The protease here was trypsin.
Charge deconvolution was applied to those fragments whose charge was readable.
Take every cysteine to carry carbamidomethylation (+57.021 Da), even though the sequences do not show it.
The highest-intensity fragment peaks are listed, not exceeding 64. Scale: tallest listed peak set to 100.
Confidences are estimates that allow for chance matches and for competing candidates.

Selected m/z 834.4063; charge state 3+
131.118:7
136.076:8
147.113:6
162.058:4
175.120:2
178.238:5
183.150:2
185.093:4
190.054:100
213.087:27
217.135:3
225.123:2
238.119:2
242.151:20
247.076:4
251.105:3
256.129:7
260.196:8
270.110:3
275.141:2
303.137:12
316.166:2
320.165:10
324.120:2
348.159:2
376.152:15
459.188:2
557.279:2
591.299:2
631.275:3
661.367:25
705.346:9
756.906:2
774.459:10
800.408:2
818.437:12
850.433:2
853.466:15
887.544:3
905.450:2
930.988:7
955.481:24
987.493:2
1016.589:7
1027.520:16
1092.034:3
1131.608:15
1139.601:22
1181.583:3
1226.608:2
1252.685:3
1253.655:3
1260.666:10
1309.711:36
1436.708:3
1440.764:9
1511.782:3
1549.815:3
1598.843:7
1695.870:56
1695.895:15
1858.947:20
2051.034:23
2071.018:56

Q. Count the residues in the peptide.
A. It contains 22 residues.

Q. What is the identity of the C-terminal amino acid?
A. Lysine, i.e. K.

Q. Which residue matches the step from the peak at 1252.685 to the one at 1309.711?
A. The residue matching the gap of 57.026 is glycine (G), residue mass 57.021.

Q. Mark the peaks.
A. y1 at 147.113; y2 at 260.196; y5 at 591.299; y6 at 705.346; y7 at 818.437; y8 at 955.481; y10 at 1139.601; y11 at 1252.685; y12 at 1309.711; y13 at 1440.764; y14 at 1511.782; y15 at 1598.843; y16 at 1695.870; y17 at 1858.947; y18^2+ at 987.493; y19 at 2071.018; b1 at 190.054; b2 at 303.137; y7-H2O at 800.408; a1 at 162.058; a2 at 275.141; internal PS at 185.093; internal PD at 213.087; internal PSA-H2O at 238.119; internal IQ at 242.151; internal PSA at 256.129; internal PDY at 376.152; internal PSAMGL at 557.279; internal PDYPSA at 631.275; Y immonium at 136.076

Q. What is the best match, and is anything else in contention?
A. [Acetyl]-M[Oxidation]IQPDYPSAMGLLAHLNSDELK
Confidence in the match: 99%

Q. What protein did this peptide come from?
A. Vacuolar protein sorting-associated protein 37C (LOC113494446, A0A7E5VJW1, Trichoplusia ni), residues 1 to 22.

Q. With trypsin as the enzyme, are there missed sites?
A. Zero.

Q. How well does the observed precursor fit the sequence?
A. By calculation the m/z is 834.4065, which means an error of -0.3 ppm.